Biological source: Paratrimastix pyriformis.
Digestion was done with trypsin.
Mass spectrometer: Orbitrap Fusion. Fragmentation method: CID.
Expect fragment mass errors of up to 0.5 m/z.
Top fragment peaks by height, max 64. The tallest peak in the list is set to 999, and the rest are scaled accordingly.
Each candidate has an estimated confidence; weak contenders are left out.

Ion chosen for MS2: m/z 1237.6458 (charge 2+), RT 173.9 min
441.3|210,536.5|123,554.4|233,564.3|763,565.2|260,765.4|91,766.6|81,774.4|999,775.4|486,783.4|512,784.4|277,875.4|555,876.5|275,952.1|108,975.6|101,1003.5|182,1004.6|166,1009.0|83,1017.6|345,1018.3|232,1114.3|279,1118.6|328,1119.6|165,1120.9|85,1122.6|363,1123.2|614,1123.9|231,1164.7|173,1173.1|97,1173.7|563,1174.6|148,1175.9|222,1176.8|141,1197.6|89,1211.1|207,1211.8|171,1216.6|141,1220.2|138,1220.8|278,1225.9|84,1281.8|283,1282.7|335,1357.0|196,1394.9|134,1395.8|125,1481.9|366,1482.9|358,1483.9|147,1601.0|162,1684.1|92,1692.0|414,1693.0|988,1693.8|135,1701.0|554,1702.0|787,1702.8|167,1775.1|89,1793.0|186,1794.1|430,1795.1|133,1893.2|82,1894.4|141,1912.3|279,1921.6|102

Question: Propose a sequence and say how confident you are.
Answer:
#1 [Acetyl]-STPLLQTPLSLYDQTPLPYER (almost certain, 99%)

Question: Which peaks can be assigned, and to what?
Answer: y6 at 774.4, y4 at 564.3, y7 at 875.4, b15 at 1701.0, b7 at 783.4, y6 M+1 at 775.4, y14 at 1692.0, y12 at 1481.9, y19++ at 1122.6, y12 M+1 at 1482.9, y17++ at 1017.6, y9 at 1118.6, y10 at 1281.8, b7 M+1 at 784.4, y7 M+1 at 876.5, y4 M+1 at 565.2, b5 at 554.4, b4 at 441.3, b12 at 1357.0, y15 at 1793.0, y8 at 1003.5, y9 M+1 at 1119.6, y11 at 1394.9, y11 M+1 at 1395.8, b5-H2O at 536.5, b9-H2O at 975.6, b15-NH3 at 1684.1, b7-H2O at 765.4

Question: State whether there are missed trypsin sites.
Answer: None were missed.

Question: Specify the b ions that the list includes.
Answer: b4, b5, b7, b12 and b15.

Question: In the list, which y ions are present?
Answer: y4, y6, y7, y8, y9, y10, y11, y12, y14, y15, y17 and y19.